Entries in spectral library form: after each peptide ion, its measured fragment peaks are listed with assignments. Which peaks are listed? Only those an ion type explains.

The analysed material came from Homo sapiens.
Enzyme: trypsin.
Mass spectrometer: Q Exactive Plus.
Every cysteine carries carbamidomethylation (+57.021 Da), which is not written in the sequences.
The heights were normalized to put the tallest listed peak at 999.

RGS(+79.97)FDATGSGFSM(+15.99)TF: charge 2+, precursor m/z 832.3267
mz[120.081] = 999 F immonium
mz[1065.473] = 633 b11-H3PO4
mz[267.133] = 571 y2
mz[545.245] = 524 b5-H3PO4
mz[235.074] = 496 int SM(+15.99)
mz[1232.466] = 477 b12-H2O
mz[797.299] = 435 b7-H2O
mz[643.218] = 432 b5
mz[483.189] = 369 y4-H2O
mz[166.086] = 352 y1
mz[1163.449] = 337 b11
mz[396.156] = 322 y3-H2O
mz[714.255] = 313 b6
mz[941.347] = 306 b9-H2O
mz[918.402] = 300 b10-H3PO4
mz[1016.379] = 296 b10
mz[336.121] = 250 int SM(+15.99)T
mz[283.151] = 230 b3-H3PO4
mz[499.689] = 228 b10-H2O^2
mz[214.129] = 228 b2
mz[616.281] = 225 b6-H3PO4
mz[430.218] = 220 b4-H3PO4
mz[717.330] = 187 b7-H3PO4
mz[861.385] = 176 b9-H3PO4
mz[774.344] = 170 b8-H3PO4
mz[854.309] = 158 b8-H2O
mz[318.110] = 134 int SM(+15.99)T-H2O
mz[414.170] = 133 y3
mz[501.203] = 106 y4
How sure: 99%